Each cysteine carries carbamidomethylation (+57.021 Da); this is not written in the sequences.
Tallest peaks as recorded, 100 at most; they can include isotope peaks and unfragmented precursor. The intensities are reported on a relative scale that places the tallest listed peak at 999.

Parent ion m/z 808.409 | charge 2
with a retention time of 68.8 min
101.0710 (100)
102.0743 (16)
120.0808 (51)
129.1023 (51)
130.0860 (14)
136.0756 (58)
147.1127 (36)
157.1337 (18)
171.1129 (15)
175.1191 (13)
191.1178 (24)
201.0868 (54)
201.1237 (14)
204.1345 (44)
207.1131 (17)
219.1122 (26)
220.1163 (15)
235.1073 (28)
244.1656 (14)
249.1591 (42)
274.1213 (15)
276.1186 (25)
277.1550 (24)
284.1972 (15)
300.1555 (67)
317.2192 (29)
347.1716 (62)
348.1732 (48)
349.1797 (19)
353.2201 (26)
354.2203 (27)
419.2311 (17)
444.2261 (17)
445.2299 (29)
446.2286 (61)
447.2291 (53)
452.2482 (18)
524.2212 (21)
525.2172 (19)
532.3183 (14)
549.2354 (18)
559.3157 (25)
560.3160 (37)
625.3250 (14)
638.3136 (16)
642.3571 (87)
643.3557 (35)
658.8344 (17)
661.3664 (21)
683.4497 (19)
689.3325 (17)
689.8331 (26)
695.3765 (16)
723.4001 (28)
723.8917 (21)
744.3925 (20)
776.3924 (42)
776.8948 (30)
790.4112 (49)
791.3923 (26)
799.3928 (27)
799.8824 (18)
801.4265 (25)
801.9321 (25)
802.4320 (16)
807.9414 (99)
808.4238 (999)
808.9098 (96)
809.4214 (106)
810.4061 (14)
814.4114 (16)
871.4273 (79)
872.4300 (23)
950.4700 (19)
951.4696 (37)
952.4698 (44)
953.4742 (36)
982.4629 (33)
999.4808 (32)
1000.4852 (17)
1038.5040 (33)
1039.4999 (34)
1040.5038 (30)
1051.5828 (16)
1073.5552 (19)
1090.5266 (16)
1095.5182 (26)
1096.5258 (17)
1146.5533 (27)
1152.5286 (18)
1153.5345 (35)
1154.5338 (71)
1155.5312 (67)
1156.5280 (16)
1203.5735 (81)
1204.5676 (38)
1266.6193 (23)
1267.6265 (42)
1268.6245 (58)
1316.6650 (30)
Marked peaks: 147.11 [y1 +K] | 204.13 [y2 +G] | 317.22 [y3 +I] | 642.36 [y6 +PNN] | 814.41 [y8 +GD] | 871.43 [y9 +G] | 999.48 [y10 +Q] | 1146.55 [y11 +F] | 1203.57 [y12 +G] | 1316.67 [y13 +L] | 658.83 [y13++] | 201.09 [b2 +EA] | 300.16 [b3 +V] | 129.10 [y1-H2O] | 130.09 [y1-NH3] | 625.33 [y6-NH3] | 982.46 [y10-NH3] | 452.25 [b5-H2O] | 284.20 [internal AVL] | 101.07 [imm Q] | 120.08 [imm F] | 102.07 [imm Q M+1] | 643.36 [y6 M+1] | 872.43 [y9 M+1] | 1000.49 [y10 M+1] | 1204.57 [y12 M+1]
Interpretation: EAVLGFQGGDPNNIGK
ID confidence: 99%
Chemical formula: C70H110N20O24 | Cleavages seen: 11 of 15 | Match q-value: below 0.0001 | Order taken from the database: E1-A2, G9-D10, P11-N13

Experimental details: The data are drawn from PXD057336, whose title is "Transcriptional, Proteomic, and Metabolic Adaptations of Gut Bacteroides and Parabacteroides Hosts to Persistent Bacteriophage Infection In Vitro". enzyme=trypsin. Acquisition: HCD on Orbitrap Exploris 480.